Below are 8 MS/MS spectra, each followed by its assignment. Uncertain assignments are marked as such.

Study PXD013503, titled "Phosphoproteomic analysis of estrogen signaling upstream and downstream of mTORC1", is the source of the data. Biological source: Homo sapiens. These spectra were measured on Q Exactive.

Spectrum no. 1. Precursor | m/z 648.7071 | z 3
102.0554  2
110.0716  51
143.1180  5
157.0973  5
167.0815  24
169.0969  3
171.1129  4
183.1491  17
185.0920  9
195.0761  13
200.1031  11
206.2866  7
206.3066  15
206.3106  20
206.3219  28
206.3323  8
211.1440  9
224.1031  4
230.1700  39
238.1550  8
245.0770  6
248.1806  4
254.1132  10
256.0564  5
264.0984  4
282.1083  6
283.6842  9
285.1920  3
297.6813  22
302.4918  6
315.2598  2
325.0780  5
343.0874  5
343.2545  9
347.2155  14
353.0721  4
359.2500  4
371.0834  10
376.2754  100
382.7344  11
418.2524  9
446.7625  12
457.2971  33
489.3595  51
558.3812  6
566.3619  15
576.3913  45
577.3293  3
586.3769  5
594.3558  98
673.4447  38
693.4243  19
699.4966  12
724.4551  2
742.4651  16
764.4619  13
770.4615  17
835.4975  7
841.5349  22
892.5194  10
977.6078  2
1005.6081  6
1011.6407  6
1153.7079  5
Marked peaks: 376.2754 y1 | 489.3595 y2 | 576.3913 y3 | 673.4447 y4 | 343.2545 b1 | 457.2971 b2 | 594.3558 b3 | 297.6813 b3++ | 693.4243 b4 | 347.2155 b4++ | 764.4619 b5 | 382.7344 b5++ | 835.4975 b6 | 418.2524 b6++ | 892.5194 b7 | 446.7625 b7++ | 1005.6081 b8 | 359.2500 y1-NH3 | 558.3812 y3-H2O | 742.4651 y5-H3PO4 | 841.5349 y6-H3PO4 | 1011.6407 y8-H3PO4 | 1153.7079 y10-H3PO4 | 577.3293 b3-NH3 | 315.2598 a1 | 566.3619 a3 | 977.6078 a8 | 143.1180 int. VA-CO | 157.0973 int. PS-CO | 167.0815 int. PS-H2O | 171.1129 int. VA | 185.0920 int. PS | 200.1031 int. AAG | 110.0716 Imm-H | 230.1700 tag ion
Match: [TMT6plex]-LNHVAAGLVS[Phospho]PSLK[TMT6plex]
Match confidence: high
Alternative assignments: nothing close
Modified residues: a TMT 6/10/11-plex tag on the N-terminus, phosphorylation on S10 and a TMT 6/10/11-plex tag on K14
Calculated monoisotopic mass: 1943.1011 Da
Precursor mass error: -0.8 ppm
Bond coverage: 12 of 13
Protein match: Serine/arginine-rich splicing factor 11 (SRSF11, Q05519)
Location: 198-211
Residues whose order the peaks leave open: V9-S10

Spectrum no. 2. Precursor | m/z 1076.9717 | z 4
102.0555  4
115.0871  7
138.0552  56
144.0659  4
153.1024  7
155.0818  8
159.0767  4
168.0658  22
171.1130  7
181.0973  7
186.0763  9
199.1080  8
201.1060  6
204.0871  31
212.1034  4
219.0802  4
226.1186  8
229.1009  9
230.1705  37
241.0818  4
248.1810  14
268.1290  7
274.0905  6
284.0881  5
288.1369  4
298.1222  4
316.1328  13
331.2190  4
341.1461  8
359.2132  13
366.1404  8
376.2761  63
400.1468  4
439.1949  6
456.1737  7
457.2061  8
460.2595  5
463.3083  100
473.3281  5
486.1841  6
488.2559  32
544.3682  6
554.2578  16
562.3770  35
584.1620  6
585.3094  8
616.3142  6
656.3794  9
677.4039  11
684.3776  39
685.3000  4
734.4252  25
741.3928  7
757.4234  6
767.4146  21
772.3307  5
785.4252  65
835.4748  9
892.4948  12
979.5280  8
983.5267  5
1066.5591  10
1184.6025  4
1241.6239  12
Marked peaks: no ion series assigned
Match: unassigned

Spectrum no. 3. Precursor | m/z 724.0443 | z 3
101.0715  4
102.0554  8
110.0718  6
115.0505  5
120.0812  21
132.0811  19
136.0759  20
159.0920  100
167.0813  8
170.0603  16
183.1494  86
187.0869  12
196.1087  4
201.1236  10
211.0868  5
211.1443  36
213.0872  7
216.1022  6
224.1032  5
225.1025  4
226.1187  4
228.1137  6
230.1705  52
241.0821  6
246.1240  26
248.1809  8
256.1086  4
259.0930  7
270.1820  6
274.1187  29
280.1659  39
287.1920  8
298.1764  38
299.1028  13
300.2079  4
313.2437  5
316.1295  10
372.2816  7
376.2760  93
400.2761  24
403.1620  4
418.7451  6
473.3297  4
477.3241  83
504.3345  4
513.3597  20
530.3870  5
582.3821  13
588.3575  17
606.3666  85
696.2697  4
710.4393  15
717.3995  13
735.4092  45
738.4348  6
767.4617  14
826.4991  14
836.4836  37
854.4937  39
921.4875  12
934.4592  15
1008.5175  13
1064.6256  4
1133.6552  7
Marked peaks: 376.2760 y1 | 477.3241 y2 | 606.3666 y3 | 735.4092 y4 | 921.4875 y5 | 1008.5175 y6 | 287.1920 b1 | 400.2761 b2 | 513.3597 b3 | 588.3575 y3-H2O | 717.3995 y4-H2O | 582.3821 b4-H3PO4 | 710.4393 b5-H3PO4 | 767.4617 b6-H3PO4 | 854.4937 b7-H3PO4 | 934.4592 b7-H2O | 1064.6256 b9-H3PO4 | 372.2816 a2 | 183.1494 int. PL-CO | 201.1236 int. LS | 211.1443 int. PL | 241.0821 int. EE-H2O | 246.1240 int. SW-CO | 256.1086 int. SW-H2O | 259.0930 int. EE | 274.1187 int. SW | 280.1659 int. SPL-H2O | 298.1764 int. SPL | 316.1295 int. WE | 403.1620 int. SWE | 101.0715 Imm-Q | 102.0554 Imm-E | 159.0920 Imm-W | 230.1705 tag ion
Match: [TMT6plex]-GLLS[Phospho]QGSPLSWEETK[TMT6plex]
Match confidence: fairly high
Alternative assignments: nothing close
Modified residues: a TMT 6/10/11-plex tag on the N-terminus, phosphorylation on S4 and a TMT 6/10/11-plex tag on K15
Calculated monoisotopic mass: 2169.1124 Da
Precursor mass error: -0.6 ppm
Bond coverage: 9 of 14
Protein match: Glutamate--cysteine ligase catalytic subunit (GCLC, P48506)
Location: 2-16
Residues whose order the peaks leave open: S4-L9

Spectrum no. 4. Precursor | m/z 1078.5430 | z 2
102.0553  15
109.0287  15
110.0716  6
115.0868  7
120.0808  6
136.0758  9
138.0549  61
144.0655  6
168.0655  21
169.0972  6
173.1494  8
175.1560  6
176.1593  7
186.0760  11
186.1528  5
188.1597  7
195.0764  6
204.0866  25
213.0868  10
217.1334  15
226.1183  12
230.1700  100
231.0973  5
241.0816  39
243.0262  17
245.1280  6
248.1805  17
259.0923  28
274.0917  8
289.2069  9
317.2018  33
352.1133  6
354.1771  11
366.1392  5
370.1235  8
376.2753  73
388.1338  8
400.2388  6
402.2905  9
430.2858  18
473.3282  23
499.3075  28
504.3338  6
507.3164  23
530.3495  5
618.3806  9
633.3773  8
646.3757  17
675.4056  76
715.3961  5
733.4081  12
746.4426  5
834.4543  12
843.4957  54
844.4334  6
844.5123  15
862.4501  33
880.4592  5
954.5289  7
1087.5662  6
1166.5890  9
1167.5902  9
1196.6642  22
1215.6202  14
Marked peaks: 376.2753 y1 | 507.3164 y2 | 675.4056 y4 | 746.4426 y5 | 843.4957 y6 | 1196.6642 y9 | 317.2018 b1 | 430.2858 b2 | 954.5289 y7-NH3 | 499.3075 b3-H3PO4 | 646.3757 b4-H3PO4 | 733.4081 b5-H3PO4 | 862.4501 b6-H3PO4 | 1087.5662 b8-H3PO4 | 1215.6202 b9-H3PO4 | 289.2069 a1 | 402.2905 a2 | 169.0972 int. PA | 226.1183 int. PQ | 354.1771 int. PQQ | 102.0553 Imm-E | 120.0808 Imm-F | 230.1700 tag ion | 844.5123 y6 13C
Match: [TMT6plex]-SLS[Phospho]FSEPQQPAPAMK[TMT6plex]
Match confidence: medium
Alternative assignments: [TMT6plex]-SLSFS[Phospho]EPQQPAPAMK[TMT6plex] (very low)
Protein match: Zinc finger protein 395 (ZNF395, Q9H8N7)
Location: 447-461

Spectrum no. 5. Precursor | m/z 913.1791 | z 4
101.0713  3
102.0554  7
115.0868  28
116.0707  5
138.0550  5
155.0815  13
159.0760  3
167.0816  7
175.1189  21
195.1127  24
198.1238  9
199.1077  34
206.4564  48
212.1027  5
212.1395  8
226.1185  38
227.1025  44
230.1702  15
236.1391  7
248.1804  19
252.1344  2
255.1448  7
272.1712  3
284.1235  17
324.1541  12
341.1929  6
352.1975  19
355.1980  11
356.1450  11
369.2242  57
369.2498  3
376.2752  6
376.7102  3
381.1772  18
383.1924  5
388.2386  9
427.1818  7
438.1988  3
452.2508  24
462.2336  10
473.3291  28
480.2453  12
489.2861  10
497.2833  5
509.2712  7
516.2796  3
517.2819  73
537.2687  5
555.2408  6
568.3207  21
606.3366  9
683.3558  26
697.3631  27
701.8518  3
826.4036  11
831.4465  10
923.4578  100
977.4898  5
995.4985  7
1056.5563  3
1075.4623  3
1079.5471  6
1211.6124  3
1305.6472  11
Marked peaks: no ion series assigned
Match: no peptide assigned

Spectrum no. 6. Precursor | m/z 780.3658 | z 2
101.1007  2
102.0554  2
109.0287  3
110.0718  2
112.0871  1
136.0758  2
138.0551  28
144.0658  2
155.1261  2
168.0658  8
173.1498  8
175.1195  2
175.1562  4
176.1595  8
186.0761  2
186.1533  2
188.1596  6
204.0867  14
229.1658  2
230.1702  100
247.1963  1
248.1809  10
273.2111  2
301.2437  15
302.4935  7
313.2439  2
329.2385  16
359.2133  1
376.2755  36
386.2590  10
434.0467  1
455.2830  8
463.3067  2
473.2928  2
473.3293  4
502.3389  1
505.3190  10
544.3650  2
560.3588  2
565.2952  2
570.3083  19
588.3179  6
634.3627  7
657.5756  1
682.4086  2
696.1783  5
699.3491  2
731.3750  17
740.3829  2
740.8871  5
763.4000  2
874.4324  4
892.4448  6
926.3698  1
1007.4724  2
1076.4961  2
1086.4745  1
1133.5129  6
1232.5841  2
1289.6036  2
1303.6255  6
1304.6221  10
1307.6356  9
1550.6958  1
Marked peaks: 376.2755 y1 | 505.3190 y2 | 634.3627 y3 | 763.4000 y4 | 892.4448 y5 | 1007.4724 y6 | 329.2385 b1 | 386.2590 b2 | 926.3698 b6 | 874.4324 y5-H2O | 1076.4961 y7-H3PO4 | 1133.5129 y8-H3PO4 | 455.2830 b3-H3PO4 | 570.3083 b4-H3PO4 | 699.3491 b5-H3PO4 | 1086.4745 b8-H3PO4 | 301.2437 a1 | 731.3750 parent-H3PO4++ | 102.0554 Imm-E | 230.1702 tag ion
Match: [TMT6plex]-VGS[Phospho]DEEEEK[TMT6plex]
Match confidence: high
Alternative assignments: nothing close
Modified residues: a TMT 6/10/11-plex tag on the N-terminus, phosphorylation on S3 and a TMT 6/10/11-plex tag on K9
Calculated monoisotopic mass: 1558.7169 Da
Precursor mass error: +0.1 ppm
Bond coverage: 8 of 8
Residues whose order the peaks leave open: none

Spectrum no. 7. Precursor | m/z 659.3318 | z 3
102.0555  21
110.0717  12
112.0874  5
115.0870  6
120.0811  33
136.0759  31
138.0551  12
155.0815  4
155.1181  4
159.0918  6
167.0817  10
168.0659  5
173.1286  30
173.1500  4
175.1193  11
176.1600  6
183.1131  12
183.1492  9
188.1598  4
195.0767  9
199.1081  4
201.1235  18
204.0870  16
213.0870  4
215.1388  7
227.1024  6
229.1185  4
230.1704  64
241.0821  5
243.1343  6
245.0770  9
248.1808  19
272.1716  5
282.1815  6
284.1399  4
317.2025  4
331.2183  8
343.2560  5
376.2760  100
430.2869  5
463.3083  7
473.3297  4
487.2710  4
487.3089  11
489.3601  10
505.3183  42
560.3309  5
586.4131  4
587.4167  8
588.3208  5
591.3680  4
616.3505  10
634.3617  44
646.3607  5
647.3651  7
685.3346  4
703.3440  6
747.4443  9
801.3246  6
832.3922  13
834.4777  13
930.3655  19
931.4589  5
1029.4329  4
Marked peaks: 376.2760 y1 | 505.3183 y2 | 634.3617 y3 | 747.4443 y4 | 834.4777 y5 | 331.2183 b1 | 801.3246 b5 | 930.3655 b6 | 1029.4329 b7 | 487.3089 y2-H2O | 616.3505 y3-H2O | 487.2710 b3-H3PO4 | 703.3440 b5-H3PO4 | 832.3922 b6-H3PO4 | 931.4589 b7-H3PO4 | 102.0555 Imm-E | 230.1704 tag ion
Match: [TMT6plex]-TSS[Phospho]TDEVLSLEEK[TMT6plex]
Match confidence: low
Alternative assignments: [TMT6plex]-TS[Phospho]STDEVLSLEEK[TMT6plex] (low); [TMT6plex]-TSST[Phospho]DEVLSLEEK[TMT6plex] (very low)

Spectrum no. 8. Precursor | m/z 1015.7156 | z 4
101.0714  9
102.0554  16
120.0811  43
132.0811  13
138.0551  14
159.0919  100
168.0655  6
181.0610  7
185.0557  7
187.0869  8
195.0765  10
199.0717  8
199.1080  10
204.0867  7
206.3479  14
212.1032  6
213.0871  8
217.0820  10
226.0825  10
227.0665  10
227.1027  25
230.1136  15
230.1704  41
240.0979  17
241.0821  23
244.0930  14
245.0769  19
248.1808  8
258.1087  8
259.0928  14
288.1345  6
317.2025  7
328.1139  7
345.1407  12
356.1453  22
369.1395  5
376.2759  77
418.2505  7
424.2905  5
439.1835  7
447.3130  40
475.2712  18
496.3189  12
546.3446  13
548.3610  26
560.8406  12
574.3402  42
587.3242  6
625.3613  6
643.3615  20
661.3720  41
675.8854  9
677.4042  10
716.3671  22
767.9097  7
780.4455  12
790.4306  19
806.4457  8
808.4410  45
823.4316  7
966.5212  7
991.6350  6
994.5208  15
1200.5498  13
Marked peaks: no ion series assigned
Match: not identified